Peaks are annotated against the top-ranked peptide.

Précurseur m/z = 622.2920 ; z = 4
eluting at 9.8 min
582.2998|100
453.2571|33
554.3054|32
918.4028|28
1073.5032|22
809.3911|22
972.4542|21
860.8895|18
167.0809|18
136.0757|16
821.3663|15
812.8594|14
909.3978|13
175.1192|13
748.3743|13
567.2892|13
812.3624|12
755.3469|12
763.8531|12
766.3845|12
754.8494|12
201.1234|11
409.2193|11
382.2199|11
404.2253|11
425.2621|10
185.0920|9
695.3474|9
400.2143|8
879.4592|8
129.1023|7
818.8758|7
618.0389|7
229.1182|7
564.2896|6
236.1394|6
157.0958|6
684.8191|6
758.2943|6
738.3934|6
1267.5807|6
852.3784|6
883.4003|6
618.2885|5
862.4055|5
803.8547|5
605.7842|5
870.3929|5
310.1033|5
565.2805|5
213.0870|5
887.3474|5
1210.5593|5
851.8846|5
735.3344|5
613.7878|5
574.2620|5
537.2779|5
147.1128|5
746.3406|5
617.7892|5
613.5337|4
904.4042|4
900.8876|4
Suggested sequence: none found

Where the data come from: Peptides were produced with trypsin as the protease. The data were collected using HCD fragmentation.